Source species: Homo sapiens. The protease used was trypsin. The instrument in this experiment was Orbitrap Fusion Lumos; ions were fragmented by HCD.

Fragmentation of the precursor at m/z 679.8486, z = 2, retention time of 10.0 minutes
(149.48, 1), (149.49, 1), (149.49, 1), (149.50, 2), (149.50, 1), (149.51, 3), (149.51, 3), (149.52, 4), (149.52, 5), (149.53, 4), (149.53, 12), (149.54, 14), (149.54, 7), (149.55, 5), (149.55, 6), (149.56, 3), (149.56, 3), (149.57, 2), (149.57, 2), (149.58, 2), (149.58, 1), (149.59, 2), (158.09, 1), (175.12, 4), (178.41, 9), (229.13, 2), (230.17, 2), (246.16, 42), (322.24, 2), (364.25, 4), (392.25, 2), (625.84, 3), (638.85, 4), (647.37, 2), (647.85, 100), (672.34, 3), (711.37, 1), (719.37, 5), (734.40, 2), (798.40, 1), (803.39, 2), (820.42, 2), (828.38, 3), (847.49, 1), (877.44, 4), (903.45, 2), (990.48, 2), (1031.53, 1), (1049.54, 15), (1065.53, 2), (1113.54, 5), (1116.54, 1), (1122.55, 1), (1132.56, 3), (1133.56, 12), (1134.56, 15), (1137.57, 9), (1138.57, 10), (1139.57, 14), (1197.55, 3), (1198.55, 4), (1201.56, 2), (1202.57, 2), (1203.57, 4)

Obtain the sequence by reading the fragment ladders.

The neutral mass of the precursor (m/z 679.8486, 2+) is 1357.683 Da.

y series (read from the C-terminus; start 19.018, water plus a proton):
y1 175.12: +156.10 = R
y2 246.16: +71.04 = A
y? 719.37: +473.21 = a stretch that the mass alone does not identify
y? 820.42: +101.05 = T
How far from the last y ion to MH+? 538.27 = perhaps M(+15.99) + S, after taking off the terminal +304.21 (order unknown)

b ladder as read from the N-terminus, with a proton (1.007) as the base:
b1 392.25: +391.24 = S with the terminal +304.21
b? 711.37: +319.12 = a stretch that the mass alone does not identify
b? 798.40: +87.03 = S
b? 1113.54: +315.14 = perhaps E + W (order unknown)
MH+ - H2O - last b ion: 227.14 = perhaps A + R, or L/I + N, or Q + V (order unknown)

Given the precursor mass, the b ion at 392.25 and the y ion at 820.42 break bonds that are 147.03 apart: M(+15.99)
Given the precursor mass, the b ion at 711.37 and the y ion at 719.37 break bonds that are 71.04 apart: A

Together the steps give (tmtpro)-SM(ox)TAS[gap 315.14]AR, with each open stretch written as its mass.

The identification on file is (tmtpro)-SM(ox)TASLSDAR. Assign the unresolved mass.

315.14: LSD, 315.143 by calculation
Total: 1357.683 Da calculated, 1357.683 Da from the precursor.

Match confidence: confident
Fragment matches: 158.09 is y1-NH3+; 175.12 is y1+; 229.13 is y2-NH3+; 246.16 is y2+; 364.25 is a1+; 392.25 is b1+; 647.37 is b4-CH4SO+; 647.85 is precursor-CH4SO++; 711.37 is b4+; 719.37 is y7+; 734.40 is b5-CH4SO+; 798.40 is b5+; 803.39 is y8-NH3+; 820.42 is y8+; 847.49 is b6-CH4SO+; 903.45 is y9-CH4SO+; 1049.54 is b8-CH4SO+; 1113.54 is b8+